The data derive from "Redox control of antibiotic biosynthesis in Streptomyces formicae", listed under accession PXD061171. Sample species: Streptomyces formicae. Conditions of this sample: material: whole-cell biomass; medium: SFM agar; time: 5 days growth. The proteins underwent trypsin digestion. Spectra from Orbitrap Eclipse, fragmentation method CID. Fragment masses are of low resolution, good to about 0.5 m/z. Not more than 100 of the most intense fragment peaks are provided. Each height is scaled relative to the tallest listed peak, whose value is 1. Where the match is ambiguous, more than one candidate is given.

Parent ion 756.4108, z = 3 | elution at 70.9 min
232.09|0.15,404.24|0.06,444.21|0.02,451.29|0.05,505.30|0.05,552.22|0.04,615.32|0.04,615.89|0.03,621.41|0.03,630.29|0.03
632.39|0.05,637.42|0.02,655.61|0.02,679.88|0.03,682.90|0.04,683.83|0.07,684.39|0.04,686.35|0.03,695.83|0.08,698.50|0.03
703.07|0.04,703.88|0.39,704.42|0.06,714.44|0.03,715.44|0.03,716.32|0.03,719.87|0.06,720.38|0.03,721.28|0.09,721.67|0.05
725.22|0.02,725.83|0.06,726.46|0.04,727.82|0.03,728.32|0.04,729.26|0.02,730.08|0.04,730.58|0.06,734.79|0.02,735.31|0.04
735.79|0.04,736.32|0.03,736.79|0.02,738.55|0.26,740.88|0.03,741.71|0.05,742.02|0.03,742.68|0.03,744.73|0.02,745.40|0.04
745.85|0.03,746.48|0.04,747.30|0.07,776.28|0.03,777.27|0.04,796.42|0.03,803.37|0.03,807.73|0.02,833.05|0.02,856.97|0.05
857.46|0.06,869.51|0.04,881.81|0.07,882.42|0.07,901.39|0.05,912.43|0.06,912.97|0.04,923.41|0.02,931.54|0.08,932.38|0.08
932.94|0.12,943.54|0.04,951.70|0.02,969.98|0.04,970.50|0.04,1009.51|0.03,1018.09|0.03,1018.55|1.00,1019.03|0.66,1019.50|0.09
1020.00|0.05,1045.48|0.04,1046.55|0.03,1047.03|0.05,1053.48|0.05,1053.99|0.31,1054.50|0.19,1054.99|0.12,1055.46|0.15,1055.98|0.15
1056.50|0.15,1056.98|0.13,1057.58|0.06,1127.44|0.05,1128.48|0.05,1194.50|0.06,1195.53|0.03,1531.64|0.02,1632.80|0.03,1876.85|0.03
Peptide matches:
1. (tmtpro)-VTPLGGGGLPGRPSWSPDGR: secure
Elemental formula: C94[13C]7H160N28[15N]2O29
Theoretical neutral mass: 2266.2143 Da
Explained intensity: 25%
Bond coverage: 9 of 19
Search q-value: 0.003
Protein match: TolB protein (KY5_0227c, A0A291Q171)
Protein positions: 488-507
Taxon: Streptomyces formicae
Neutral mass: 2266.211 Da
Residues the ladder does not order: P3-G6, P10-R12, P13-S16, P17-D18
Annotation:
- 232.09: y2+
- 404.24: b1+
- 444.21: y4+
- 505.30: b2+
- 683.83: b12++
- 719.87: y14++
- 901.39: y8+
- 912.43: b16++
- 932.94: y19++
- 943.54: b8+
- 1018.55: b18++
- 1047.03: b19++
- 1056.50: b9+